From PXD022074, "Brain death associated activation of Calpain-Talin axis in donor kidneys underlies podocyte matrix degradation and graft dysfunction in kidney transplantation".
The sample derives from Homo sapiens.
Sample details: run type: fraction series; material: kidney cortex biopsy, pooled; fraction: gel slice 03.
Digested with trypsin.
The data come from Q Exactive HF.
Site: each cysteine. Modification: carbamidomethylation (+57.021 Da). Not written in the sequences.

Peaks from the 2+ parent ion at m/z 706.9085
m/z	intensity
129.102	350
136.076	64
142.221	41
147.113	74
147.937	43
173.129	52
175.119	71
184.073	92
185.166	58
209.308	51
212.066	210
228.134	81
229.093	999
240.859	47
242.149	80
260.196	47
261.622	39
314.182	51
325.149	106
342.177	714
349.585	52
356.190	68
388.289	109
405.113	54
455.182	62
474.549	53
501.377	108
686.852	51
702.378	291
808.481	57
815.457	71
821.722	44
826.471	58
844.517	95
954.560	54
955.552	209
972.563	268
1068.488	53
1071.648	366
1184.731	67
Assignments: 129.10 = y1-H2O | 147.11 = y1 | 212.07 = b2-NH3 | 228.13 = int. NL | 229.09 = b2 | 260.20 = y2 | 314.18 = a3 | 325.15 = b3-NH3 | 342.18 = b3 | 388.29 = y3 | 501.38 = y4 | 844.52 = y7 | 954.56 = y8-H2O | 955.55 = y8-NH3 | 972.56 = y8 | 1071.65 = y9 | 1184.73 = y10
Peptide candidates:
* NNLVQEVDLKLK (confidence 99%)
Modified residues: none
Formula: C62H109N17O20
Calculated mass: 1411.8035 Da
Precursor mass error: -0.7 ppm
Bond coverage: 8 of 11
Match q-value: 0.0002
From protein: Low-density lipoprotein receptor-related protein 2 (LRP2, P98164)
Taxon: Homo sapiens
Measured neutral mass: 1411.802 Da
Order not fixed by the main ion series: E6-D8